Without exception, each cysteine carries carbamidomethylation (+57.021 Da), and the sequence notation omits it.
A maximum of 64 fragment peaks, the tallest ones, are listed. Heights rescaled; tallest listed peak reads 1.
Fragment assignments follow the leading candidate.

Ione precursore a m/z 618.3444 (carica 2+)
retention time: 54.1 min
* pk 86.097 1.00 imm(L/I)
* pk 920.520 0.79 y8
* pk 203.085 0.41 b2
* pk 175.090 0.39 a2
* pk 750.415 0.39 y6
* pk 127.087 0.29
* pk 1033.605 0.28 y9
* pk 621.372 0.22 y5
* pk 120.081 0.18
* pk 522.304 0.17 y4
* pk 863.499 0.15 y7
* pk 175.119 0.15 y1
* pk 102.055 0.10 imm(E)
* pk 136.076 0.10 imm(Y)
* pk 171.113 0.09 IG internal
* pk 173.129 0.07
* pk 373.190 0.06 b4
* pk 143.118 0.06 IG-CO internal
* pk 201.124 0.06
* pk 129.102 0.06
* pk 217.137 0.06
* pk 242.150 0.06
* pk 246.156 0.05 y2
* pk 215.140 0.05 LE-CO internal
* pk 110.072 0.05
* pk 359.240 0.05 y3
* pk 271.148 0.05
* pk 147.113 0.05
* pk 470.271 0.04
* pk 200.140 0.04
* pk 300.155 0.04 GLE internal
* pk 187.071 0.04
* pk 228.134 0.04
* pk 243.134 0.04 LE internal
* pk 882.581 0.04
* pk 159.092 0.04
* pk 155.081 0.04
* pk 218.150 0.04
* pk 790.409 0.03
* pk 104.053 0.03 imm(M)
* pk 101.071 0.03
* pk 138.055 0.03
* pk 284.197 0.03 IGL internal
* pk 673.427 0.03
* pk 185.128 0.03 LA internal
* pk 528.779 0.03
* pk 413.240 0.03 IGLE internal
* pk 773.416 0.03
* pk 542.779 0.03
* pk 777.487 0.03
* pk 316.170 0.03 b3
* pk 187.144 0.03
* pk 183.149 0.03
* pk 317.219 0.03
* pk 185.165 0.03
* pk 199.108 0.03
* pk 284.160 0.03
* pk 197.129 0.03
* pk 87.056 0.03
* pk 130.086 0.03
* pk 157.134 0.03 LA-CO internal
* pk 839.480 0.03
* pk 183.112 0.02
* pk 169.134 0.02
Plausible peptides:
- AMIGLEVYLAR - firm
Modifications: none | Elemental formula: C56H94N14O15S | Precursor mass error: -0.1 ppm | Explained intensity: 73% | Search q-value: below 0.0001 | Precursor neutral mass: 1234.674 Da

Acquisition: Source species: Cupriavidus necator H16. The proteins underwent trypsin digestion. Note that the data were acquired on Q Exactive HF with HCD fragmentation.